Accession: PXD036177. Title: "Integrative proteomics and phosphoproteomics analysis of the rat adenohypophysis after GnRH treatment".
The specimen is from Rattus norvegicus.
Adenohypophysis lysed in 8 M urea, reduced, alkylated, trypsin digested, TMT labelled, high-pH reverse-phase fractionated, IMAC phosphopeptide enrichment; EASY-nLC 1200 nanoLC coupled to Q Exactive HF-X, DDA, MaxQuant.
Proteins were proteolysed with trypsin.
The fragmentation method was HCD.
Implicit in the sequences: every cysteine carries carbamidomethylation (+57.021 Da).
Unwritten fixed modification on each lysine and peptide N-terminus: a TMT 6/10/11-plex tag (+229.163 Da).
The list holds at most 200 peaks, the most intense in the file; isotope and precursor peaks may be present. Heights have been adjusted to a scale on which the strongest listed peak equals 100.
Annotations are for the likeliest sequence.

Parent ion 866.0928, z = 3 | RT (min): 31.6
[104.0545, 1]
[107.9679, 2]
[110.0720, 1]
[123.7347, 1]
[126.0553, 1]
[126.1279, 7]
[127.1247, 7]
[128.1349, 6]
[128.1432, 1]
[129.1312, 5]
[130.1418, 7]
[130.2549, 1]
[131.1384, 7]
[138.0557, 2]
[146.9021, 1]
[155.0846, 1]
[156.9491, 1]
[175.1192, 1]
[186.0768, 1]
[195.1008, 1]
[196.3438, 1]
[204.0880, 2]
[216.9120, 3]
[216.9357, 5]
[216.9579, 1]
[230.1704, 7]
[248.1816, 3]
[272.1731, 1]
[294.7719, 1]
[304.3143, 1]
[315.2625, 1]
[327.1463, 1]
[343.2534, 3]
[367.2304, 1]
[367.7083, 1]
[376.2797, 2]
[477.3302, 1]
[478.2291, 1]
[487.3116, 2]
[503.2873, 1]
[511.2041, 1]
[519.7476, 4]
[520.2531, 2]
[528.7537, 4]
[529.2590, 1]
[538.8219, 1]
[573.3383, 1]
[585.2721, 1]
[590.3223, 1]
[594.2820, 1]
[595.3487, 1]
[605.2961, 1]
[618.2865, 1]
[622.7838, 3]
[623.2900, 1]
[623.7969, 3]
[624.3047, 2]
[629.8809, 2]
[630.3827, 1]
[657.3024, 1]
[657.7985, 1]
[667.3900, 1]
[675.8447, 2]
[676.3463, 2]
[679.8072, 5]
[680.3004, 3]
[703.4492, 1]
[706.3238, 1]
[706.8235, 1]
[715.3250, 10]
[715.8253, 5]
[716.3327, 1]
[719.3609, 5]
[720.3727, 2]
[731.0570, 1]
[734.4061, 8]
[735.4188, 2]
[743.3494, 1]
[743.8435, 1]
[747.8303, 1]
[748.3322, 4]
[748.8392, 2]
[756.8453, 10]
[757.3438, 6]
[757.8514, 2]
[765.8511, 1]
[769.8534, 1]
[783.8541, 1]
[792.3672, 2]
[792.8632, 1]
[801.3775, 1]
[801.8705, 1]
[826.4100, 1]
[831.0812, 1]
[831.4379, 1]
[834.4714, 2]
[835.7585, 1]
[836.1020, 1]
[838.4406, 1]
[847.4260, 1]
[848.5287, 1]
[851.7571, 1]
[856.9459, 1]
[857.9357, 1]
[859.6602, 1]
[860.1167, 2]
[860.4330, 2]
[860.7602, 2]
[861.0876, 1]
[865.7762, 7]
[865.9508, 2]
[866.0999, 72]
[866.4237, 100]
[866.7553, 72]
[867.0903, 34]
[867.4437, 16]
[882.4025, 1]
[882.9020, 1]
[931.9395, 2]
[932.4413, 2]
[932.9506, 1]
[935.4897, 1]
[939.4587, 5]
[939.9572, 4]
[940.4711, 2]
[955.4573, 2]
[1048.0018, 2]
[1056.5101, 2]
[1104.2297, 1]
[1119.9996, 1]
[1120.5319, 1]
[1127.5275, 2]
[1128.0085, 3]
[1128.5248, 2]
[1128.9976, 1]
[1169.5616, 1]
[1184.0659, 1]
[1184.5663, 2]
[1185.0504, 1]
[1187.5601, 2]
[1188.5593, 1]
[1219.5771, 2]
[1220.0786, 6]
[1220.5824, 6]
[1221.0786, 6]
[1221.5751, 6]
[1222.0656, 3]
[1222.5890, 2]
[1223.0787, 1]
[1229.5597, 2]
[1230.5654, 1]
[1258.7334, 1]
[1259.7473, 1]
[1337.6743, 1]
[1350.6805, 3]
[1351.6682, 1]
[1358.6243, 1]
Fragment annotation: y1 (376.28) | y2 (477.33) | y4 (734.41) | y4++ (367.71) | y9 (1350.68) | y9++ (675.84) | y13++ (939.46) | y16++ (1127.53) | b1 (343.25) | b2 (503.29) | b3 (590.32) | b4 (719.36) | b8++ (623.80) | b12++ (882.40) | b13++ (931.94) | b8-NH3 (1229.56) | b11-NH3++ (792.37) | a1 (315.26) | precursor-NH3+++ (860.43) | precursor+++ (866.10) | intact tag (230.17) | reporter ion (126.13) | reporter ion (127.12) | reporter ion (128.13) | reporter ion (129.13) | reporter ion (130.14) | reporter ion (131.14) | y9++ isotope (676.35) | b11-NH3++ isotope (792.86) | precursor-NH3+++ isotope (860.76) | precursor-NH3+++ 2nd isotope (861.09) | b12++ isotope (882.90) | b13++ isotope (932.44) | b13++ 2nd isotope (932.95) | y13++ isotope (939.96) | b8-NH3 isotope (1230.57)
Proposed sequence: LCSEPCNRPPCYVPCTK
Match confidence: secure, 99%
Chemical formula: C104[13C]8H180N28[15N]2O32S4 | Calculated mass: 2595.2472 Da | Share of listed intensity explained: 29% | Backbone bonds with an ion: 9 of 16 | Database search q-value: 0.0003 | Protein: NFX1-type zinc finger-containing protein 1 (Znfx1, Q7TP99) | Protein's organism: Rattus norvegicus | Precursor neutral mass: 2595.257 Da | Order not fixed by the main ion series: P5-R8, P9-Y12, P14-C15